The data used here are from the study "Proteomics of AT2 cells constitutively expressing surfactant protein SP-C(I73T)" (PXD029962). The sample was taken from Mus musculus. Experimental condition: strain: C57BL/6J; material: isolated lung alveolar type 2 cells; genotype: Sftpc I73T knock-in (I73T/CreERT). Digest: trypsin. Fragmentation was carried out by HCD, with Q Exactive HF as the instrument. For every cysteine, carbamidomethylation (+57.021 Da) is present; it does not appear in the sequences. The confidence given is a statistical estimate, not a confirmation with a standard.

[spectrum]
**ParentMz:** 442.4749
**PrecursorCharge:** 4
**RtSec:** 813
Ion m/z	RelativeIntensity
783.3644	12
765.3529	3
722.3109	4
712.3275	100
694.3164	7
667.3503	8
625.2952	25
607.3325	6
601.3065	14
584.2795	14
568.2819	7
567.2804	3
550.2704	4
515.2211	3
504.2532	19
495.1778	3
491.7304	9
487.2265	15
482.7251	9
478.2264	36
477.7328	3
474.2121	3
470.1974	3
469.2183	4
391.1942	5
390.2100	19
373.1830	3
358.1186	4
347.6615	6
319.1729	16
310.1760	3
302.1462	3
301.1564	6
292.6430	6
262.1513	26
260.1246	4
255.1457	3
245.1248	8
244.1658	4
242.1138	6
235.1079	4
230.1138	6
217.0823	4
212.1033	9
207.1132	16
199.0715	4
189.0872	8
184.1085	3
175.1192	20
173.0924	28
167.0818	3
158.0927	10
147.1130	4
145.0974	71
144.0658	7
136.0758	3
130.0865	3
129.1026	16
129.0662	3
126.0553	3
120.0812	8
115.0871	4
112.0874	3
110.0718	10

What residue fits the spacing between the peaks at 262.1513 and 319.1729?
The residue mass of glycine (G) is 57.0215, which matches the gap of 57.0216.

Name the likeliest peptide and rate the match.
{"KNNIHCNTIAPNAGSR": "99%"}

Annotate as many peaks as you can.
{"imm(H)": 110.0718, "imm(R-NH3)": 112.0874, "y_1-NH3": 158.0927, "y_1": 175.1192, "y_2-NH3": 245.1248, "y_2": 262.1513, "y_6-NH3++": 292.6430, "y_6++": 301.1564, "y_3-NH3": 302.1462, "y_3": 319.1729, "y_4-NH3": 373.1830, "y_4": 390.2100, "b_8-H2O++": 482.7251, "y_5-NH3": 487.2265, "b_8++": 491.7304, "y_5": 504.2532, "y_6-NH3": 584.2795, "y_6": 601.3065, "b_5": 607.3325}
Looks chimeric with: TASFSESR (2+), giving b_2 173.0924, b_3 260.1246, y_3 391.1942, y_4 478.2264, y_5 625.2952, y_6 712.3275, y_7 783.3644